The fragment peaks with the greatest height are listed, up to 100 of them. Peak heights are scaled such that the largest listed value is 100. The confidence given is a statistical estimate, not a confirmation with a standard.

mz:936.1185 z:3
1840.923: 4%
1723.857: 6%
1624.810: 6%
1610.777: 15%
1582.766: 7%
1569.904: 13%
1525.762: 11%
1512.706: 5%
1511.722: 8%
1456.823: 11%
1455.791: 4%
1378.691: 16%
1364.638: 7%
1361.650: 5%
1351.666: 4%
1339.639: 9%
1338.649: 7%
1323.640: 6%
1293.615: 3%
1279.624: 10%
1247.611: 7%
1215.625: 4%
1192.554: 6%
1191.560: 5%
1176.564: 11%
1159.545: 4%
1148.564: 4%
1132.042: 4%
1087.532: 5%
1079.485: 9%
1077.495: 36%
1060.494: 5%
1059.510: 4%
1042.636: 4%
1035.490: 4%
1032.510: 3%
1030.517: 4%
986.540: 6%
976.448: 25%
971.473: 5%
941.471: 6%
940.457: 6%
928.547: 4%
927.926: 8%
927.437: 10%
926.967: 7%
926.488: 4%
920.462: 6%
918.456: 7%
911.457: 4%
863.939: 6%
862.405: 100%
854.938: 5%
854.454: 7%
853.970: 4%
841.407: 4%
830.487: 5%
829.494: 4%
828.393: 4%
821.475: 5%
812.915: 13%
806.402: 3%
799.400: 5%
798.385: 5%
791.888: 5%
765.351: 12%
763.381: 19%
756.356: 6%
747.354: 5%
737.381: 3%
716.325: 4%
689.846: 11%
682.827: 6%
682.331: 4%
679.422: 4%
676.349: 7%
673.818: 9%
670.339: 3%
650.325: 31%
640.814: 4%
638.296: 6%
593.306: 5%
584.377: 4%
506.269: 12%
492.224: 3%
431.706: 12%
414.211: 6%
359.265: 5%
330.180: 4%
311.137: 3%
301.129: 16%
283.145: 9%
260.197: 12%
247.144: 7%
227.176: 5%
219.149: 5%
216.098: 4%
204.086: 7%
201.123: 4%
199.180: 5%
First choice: YFKPGMPFDLM(+57.02)VFVTNPDGSPAYR
Reliability: toss-up, 40%
Runners-up: YFK(+57.02)PGMPFDLMVFVTNPDGSPAYR - long shot, 20%; YFKPGM(+57.02)PFDLMVFVTNPDGSPAYR - long shot, 10%; another sequence or form - long shot, 30%
Neutral mass: 2805.334 Da
Ions assigned, taking the likeliest candidate:
y8: 862.405
y10: 1077.495
y6: 650.325
y9: 976.448
y7: 765.351
y8^2: 431.706
y4: 506.269
y11: 1176.564
a2: 283.145
y15: 1723.857
y12: 1323.640
b5: 593.306
y11-NH3: 1159.545
b2: 311.137

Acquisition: Origin (species): Homo sapiens. Conditions of this sample: material: depleted plasma; treatment: adalimumab; clinical group: axial spondyloarthritis, non-responder. Cleaved with trypsin. MS/MS acquired on Q Exactive HF.